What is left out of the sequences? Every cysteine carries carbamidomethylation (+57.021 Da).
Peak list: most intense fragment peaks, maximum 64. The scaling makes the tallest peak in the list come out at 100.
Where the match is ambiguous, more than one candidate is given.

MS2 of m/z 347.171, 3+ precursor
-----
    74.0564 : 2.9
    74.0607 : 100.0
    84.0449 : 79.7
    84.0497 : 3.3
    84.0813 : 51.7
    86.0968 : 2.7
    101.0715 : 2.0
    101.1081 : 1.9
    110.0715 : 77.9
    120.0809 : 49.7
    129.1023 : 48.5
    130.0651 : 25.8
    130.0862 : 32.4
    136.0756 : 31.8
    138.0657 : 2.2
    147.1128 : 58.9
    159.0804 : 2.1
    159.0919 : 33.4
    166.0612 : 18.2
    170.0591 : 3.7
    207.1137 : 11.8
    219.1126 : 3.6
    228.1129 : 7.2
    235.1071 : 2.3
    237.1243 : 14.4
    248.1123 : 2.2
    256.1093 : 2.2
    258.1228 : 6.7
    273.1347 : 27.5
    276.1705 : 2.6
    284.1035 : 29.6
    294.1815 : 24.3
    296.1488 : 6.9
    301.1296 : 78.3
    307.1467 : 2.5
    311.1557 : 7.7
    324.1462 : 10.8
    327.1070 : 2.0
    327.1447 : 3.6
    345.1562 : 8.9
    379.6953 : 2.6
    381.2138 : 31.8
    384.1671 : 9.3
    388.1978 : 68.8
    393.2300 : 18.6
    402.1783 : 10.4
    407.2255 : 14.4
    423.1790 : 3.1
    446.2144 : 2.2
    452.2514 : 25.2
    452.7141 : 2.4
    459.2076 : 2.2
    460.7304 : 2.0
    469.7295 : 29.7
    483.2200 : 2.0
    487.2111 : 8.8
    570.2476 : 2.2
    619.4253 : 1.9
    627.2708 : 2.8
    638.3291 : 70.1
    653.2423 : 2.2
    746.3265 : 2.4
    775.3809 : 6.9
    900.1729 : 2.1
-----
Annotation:
* 147.1128 = y1 +K
* 74.0607 = y1^2
* 294.1815 = y2 +F
* 381.2138 = y3 +S
* 452.2514 = y4 +A
* 638.3291 = y5 +W
* 388.1978 = y6^2 +H
* 469.7295 = y7^2 +Y
* 402.1783 = b3 +TYH
* 746.3265 = b6 +WAS
* 129.1023 = y1-H2O
* 130.0862 = y1-NH3
* 276.1705 = y2-H2O
* 311.1557 = y5-NH3^2
* 384.1671 = b3-H2O
* 570.2476 = b4-H2O
* 237.1243 = a2
* 207.1137 = internal SF-CO
* 235.1071 = internal SF
* 258.1228 = internal WA
* 273.1347 = internal YH-CO
* 296.1488 = internal HW-CO
* 301.1296 = internal YH
* 324.1462 = internal HW
* 327.1447 = internal WAS-H2O
* 345.1562 = internal WAS
* 487.2111 = internal YHW
* 84.0813 = imm. K-NH3
* 101.1081 = imm. K
* 110.0715 = imm. H
* 120.0809 = imm. F
* 136.0756 = imm. Y
* 159.0919 = imm. W
Top candidate: TYHWASFK
Reliability: 99%
PTMs: none; Molecular formula: C51H66N12O12; Bonds covered: 7 of 7; Source protein: Phosphatidylserine synthase 1 (PTDSS1, P48651); Protein's organism: Homo sapiens

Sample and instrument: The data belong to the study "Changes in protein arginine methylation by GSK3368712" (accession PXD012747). Taxonomy: Homo sapiens. Urea lysis, reduction, alkylation, trypsin digestion, C18 desalting; immunoaffinity enrichment (MethylScan) with mono-methyl, asymmetric and symmetric dimethyl arginine motif antibodies; STAGE tip cleanup, secondary trypsin digest; label-free LC-MS/MS on Orbitrap Fusion Lumos. Proteins were cut into peptides with trypsin. Peptides were fragmented with HCD.